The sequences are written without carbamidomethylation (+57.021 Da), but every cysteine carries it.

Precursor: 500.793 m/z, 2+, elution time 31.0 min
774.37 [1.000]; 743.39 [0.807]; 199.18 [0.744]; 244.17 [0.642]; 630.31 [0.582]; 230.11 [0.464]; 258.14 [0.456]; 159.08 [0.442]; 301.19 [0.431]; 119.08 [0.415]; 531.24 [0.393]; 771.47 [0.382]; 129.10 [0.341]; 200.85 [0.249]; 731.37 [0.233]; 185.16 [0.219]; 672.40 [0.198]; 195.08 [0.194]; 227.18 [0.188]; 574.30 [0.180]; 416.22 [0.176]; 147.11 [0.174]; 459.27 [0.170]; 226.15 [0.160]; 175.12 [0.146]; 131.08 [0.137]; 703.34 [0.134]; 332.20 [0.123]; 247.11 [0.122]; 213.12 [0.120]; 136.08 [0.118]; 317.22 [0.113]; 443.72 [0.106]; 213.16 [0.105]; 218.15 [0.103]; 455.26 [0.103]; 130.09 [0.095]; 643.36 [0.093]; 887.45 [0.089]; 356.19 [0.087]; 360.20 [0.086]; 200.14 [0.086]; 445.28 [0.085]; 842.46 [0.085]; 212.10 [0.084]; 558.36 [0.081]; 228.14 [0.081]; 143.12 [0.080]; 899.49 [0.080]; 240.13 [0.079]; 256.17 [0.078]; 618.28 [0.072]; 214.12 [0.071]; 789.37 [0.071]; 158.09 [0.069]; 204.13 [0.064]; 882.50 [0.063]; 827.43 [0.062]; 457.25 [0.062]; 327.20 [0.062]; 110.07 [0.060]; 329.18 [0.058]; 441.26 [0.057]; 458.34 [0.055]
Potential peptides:
#1 TQVNIQVAK - 99%
PTMs: none; Theoretical neutral mass: 999.5713 Da; Explained intensity: 22%; Bonds covered: 7 of 8; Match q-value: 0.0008; From protein: Scavenger receptor class B member 1 (GEV33_013667, A0A8J6H772); Taxon: Tenebrio molitor; Precursor neutral mass: 999.571 Da; Order not shown by the fragments: T1-Q2
Assignments: 129.10 = y1-H2O, 130.09 = y1-NH3, 147.11 = y1, 200.14 = y2-H2O, 212.10 = b2-H2O, 218.15 = y2, 230.11 = b2, 301.19 = a3, 317.22 = y3, 329.18 = b3, 445.28 = y4, 558.36 = y5, 672.40 = y6, 771.47 = y7, 882.50 = y8-NH3

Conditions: Sample organism: Tenebrio molitor. Conditions of this sample: material: ovary; time: 1 days post-eclosion. Proteolytic enzyme: trypsin. These are HCD spectra acquired on Q Exactive HF.